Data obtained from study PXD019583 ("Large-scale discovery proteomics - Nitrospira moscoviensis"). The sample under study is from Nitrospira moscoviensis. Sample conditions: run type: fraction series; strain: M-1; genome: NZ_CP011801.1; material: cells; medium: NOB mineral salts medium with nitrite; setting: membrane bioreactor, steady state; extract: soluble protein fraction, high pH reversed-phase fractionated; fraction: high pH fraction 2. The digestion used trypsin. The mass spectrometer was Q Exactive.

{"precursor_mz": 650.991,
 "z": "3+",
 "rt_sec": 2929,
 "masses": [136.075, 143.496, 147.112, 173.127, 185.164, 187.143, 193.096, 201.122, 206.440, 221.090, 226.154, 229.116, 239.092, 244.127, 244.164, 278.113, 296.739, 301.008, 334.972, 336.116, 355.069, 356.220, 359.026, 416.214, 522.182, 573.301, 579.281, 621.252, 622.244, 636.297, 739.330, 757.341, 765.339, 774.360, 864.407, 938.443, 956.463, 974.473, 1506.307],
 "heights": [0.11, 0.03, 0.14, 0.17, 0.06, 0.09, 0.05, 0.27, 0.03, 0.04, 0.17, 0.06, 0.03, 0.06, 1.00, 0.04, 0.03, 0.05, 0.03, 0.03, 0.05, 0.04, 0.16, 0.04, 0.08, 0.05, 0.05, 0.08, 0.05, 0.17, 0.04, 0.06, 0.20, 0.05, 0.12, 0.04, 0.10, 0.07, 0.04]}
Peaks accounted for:
  136.075 immonium Y
  147.112 y1
  173.127 a2
  193.096 internal GY-CO
  201.122 b2
  221.090 internal GY
  226.154 y2-H2O
  229.116 internal ID
  244.127 internal DK
  244.164 y2
  278.113 internal GYG
  336.116 internal YGD
  416.214 y4
  579.281 y5
  636.297 y6
  765.339 y7
  864.407 y8
  956.463 b9-H2O
  974.473 b9
Likeliest peptide: VTIDKDNSTIVEGYGDPK (confident)
Calculated mass: 1949.9582 Da | Matched intensity: 72% | Bonds covered: 9 of 17 | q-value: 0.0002 | Taxon: Nitrospira moscoviensis | Precursor neutral mass: 1949.951 Da | Order not shown by the fragments: V1-T2, I3-T9, G15-D16